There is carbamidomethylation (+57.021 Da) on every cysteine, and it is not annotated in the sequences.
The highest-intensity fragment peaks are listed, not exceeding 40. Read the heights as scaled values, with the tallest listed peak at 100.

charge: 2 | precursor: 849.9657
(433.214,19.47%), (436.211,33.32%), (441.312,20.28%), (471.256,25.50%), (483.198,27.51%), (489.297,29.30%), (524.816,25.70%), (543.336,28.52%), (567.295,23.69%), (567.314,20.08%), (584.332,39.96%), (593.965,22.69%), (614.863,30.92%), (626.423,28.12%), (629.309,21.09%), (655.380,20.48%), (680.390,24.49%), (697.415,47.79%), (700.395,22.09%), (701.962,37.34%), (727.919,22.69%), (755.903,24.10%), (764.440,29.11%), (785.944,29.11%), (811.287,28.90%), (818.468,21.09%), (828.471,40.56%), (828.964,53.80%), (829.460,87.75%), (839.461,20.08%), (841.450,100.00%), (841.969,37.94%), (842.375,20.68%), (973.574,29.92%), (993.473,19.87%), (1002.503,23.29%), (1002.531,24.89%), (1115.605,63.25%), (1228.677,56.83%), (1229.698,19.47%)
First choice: EVAK[Carbamyl]IIYIVHDEVK
ID confidence: 0.35
Annotation: parent-NH3^2 (841.450), y9 (1115.605), y10 (1228.677), b6 (697.415), b5 (584.332), b8 (973.574), b4 (471.256), y8 (1002.531), b6-NH3 (680.390), y11^2 (700.395), b5-NH3 (567.314), y7 (839.461)

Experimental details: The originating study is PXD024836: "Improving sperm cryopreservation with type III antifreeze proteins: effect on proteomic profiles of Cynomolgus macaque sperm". Experimental condition: organism: Macaca fascicularis; material: sperm. Proteins were proteolysed with trypsin. The instrument in this experiment was timsTOF Pro.